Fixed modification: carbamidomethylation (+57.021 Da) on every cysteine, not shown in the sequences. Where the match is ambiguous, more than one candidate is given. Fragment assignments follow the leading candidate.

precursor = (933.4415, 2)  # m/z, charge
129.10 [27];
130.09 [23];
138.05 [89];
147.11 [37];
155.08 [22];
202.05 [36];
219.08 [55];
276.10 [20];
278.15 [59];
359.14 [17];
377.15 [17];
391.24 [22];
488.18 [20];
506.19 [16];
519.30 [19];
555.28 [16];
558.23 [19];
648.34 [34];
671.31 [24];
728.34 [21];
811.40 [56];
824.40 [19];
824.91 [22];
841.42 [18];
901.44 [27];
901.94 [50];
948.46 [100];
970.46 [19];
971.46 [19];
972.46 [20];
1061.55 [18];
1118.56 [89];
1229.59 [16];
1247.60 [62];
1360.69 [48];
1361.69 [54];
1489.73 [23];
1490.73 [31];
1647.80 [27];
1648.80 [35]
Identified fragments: -
Best match: none found

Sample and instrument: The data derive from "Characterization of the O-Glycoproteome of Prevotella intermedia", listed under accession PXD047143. The material is from Prevotella intermedia ATCC 25611 = DSM 20706. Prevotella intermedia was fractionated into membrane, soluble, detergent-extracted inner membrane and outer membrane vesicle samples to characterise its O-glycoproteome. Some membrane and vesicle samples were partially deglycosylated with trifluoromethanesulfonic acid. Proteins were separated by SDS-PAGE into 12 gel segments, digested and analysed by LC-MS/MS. Recorded for this sample: strain: ATCC 25611. The digest was prepared with trypsin. The mass spectrometer used for acquisition was Orbitrap Fusion Lumos.